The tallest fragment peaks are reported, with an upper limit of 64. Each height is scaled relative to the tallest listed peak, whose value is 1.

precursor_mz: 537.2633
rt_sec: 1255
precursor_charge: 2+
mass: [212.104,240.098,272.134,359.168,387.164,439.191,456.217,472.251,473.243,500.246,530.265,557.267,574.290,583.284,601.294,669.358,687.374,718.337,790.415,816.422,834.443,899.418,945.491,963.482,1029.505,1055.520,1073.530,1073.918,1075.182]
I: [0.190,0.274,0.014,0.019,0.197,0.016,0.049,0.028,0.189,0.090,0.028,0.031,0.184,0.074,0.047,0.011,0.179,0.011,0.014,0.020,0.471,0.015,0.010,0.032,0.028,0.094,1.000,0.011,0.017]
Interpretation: QE[-18.0106]FLTPSNR
Match confidence: moderate
Annotated peaks: 212.104 = a2+, 240.098 = b2+, 272.134 = y2-NH3+, 359.168 = a3+, 387.164 = b3+, 456.217 = y4-NH3+, 472.251 = a4+, 473.243 = y4+, 500.246 = b4+, 557.267 = y5-NH3+, 574.290 = y5+, 583.284 = b5-H2O+, 601.294 = b5+, 669.358 = y6-H2O+, 687.374 = y6+, 816.422 = y7-H2O+, 834.443 = y7+, 899.418 = b8+, 1073.530 = p+

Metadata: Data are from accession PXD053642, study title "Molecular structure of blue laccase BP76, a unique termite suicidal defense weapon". Organism of origin: Neocapritermes taracua. Experimental condition: material: purified blue laccase BP76 protein; extract: LysC and trypsin digest. The sample was digested using trypsin. MS instrument: timsTOF SCP.